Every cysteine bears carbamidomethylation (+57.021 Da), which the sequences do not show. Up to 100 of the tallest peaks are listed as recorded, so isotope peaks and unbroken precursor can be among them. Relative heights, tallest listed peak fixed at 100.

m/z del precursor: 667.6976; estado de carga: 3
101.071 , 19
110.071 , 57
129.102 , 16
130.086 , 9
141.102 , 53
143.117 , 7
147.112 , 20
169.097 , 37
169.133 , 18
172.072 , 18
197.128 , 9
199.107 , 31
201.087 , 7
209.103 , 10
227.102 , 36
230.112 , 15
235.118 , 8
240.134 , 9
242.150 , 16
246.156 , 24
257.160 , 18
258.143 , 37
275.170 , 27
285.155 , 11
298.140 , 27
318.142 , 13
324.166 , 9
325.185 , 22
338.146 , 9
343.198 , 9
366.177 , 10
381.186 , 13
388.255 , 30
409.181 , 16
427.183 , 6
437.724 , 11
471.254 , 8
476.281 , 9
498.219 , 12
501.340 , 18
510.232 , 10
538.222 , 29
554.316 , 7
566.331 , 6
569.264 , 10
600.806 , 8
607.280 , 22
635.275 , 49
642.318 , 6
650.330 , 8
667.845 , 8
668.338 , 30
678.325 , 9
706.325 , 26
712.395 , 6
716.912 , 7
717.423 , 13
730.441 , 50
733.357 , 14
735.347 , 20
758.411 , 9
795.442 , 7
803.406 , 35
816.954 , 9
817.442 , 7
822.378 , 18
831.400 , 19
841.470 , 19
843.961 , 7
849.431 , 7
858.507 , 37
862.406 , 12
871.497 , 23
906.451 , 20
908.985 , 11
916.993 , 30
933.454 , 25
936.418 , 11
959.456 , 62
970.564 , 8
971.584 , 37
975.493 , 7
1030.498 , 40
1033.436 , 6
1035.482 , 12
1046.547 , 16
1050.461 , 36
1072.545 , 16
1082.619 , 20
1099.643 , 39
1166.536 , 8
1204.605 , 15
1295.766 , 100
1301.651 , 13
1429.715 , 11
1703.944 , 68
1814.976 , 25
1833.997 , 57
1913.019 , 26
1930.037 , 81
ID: APEAEAHPVQIQTQLLQK [very high, 99%]
Modified residues: none
Elemental formula: C88H145N25O28
Calculated monoisotopic mass: 2000.0691 Da
Matched intensity: 61%
Bond coverage: 15 of 17
Precursor neutral mass: 2000.071 Da
Residues the ladder does not order: P8-V9, T13-Q14
Peak labels: y1 at 147.11 | y2 at 275.17 | y3 at 388.26 | y4 at 501.34 | y6 at 730.44 | y7 at 858.51 | y8 at 971.58 | y9 at 1099.64 | y11 at 1295.77 | y12^2 at 716.91 | y14^2 at 816.95 | y15 at 1703.94 | y16^2 at 916.99 | y17 at 1930.04 | b2 at 169.10 | b3 at 298.14 | b5 at 498.22 | b6 at 569.26 | b10 at 1030.50 | y1-H2O at 129.10 | y1-NH3 at 130.09 | y2-H2O at 257.16 | y2-NH3 at 258.14 | y7-NH3 at 841.47 | y9-NH3 at 1082.62 | y15-NH3^2 at 843.96 | y16-H2O at 1814.98 | y17-NH3 at 1913.02 | b13-NH3^2 at 678.33 | a2 at 141.10 | internal-PV-CO at 169.13 | internal-PV at 197.13 | internal-PE-CO at 199.11 | internal-EA at 201.09 | internal-AH at 209.10 | internal-PE at 227.10 | internal-QT at 230.11 | internal-HP at 235.12 | internal-QI at 242.15 | internal-PVQ at 325.19 | internal-EAH at 338.15 | internal-IQT at 343.20 | internal-AEAH at 409.18 | internal-PEAE at 427.18 | internal-QIQT at 471.25 | internal-PVQIQ at 566.33 | internal-PEAEAH at 635.28 | imm(Q) at 101.07 | imm(H) at 110.07

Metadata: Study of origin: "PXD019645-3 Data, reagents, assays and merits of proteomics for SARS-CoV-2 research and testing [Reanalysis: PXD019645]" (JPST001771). Conditions of this sample: material: cells. The protein sample was treated with trypsin for digestion. For these measurements the instrument was Orbitrap Fusion Lumos.